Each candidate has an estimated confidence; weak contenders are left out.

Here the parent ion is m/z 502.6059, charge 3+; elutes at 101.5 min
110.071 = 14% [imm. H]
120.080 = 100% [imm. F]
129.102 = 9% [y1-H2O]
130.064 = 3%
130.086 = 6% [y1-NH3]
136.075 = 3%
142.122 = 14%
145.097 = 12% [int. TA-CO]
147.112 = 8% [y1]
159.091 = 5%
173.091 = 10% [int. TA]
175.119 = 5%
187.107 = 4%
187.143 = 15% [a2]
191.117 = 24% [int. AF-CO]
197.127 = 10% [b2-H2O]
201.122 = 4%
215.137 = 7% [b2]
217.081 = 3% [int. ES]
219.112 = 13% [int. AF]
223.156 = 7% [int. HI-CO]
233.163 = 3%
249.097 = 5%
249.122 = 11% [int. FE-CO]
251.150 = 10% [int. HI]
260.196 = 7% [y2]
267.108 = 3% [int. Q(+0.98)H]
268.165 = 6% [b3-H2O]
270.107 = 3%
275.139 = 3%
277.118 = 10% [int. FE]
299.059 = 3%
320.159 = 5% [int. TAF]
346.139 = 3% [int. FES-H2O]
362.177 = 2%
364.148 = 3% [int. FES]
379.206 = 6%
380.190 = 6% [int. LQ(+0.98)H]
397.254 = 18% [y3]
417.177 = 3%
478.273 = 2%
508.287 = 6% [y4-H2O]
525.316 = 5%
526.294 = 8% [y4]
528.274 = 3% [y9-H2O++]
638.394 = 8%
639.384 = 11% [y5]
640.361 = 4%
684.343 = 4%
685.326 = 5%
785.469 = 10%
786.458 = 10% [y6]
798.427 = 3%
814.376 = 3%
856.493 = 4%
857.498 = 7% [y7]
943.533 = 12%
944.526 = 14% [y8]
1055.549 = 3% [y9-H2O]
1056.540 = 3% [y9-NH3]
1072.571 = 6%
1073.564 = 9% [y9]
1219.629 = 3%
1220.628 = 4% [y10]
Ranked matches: {"ITAFESAFLQ(+0.98)HIK": "70%", "ITAFESAFLQHIK with an M+1 precursor": "5%"}
Deamidation and a 13C precursor both add about 1 Da.
Neutral mass: 1504.796 Da

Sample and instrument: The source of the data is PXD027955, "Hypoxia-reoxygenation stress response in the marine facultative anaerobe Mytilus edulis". The sample was obtained from Mytilus edulis. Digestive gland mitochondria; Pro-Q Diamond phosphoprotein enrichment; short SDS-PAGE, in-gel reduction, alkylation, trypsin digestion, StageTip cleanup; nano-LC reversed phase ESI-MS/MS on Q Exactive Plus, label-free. Sample details: material: digestive gland mitochondria; extract: phosphoprotein enrichment; treatment: normoxic control. Proteolysis: trypsin.